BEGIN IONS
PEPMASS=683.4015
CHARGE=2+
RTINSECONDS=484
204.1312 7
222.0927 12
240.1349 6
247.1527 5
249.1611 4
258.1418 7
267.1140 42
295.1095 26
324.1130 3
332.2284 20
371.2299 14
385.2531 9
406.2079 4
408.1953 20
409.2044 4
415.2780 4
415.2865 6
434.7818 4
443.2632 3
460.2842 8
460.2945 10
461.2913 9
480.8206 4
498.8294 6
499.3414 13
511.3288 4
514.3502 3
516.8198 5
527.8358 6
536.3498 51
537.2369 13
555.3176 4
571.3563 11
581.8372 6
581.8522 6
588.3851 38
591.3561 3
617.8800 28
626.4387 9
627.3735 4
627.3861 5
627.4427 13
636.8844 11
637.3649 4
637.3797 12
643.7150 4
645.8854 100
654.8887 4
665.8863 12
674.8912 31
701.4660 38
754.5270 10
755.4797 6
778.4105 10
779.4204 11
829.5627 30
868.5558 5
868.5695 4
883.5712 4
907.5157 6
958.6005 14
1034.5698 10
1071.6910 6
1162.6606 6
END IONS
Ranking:
  MYLEKLKQKKG | 99%
Mods: none | Molecular formula: C62H108N16O16S | Calculated mass: 1364.7850 Da | Mass error: +2.5 ppm | Matched intensity: 73% | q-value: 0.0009 | From protein: Enoyl-CoA delta isomerase 1, mitochondrial (Eci1, P42125) | Protein positions: 279-289 | Observed mass: 1364.788 Da
Assigned peaks:
204.1312,y2
267.1140,a2
295.1095,b2
332.2284,y3
371.2299,internal LEK
385.2531,internal KQK
408.1953,b3
415.2865,y7^2
443.2632,y4-NH3
460.2842,y4
527.8358,y9-NH3^2
536.3498,y9^2
537.2369,b4
571.3563,y5-NH3
581.8372,b9^2
588.3851,y5
617.8800,y10^2
636.8844,b10-H2O^2
637.3649,b10-NH3^2
645.8854,b10^2
674.8912,p-NH3^2
701.4660,y6
778.4105,b6
779.4204,b6 isotope
829.5627,y7
958.6005,y8
1034.5698,b8
1071.6910,y9
1162.6606,b9

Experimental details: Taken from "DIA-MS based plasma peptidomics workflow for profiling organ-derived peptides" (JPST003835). Organism of origin: Mus musculus. Recorded for this sample: material: kidney; extract: endogenous peptide extract. Was there a digestion step? No, the peptides were measured without protease treatment. Data were collected on timsTOF HT.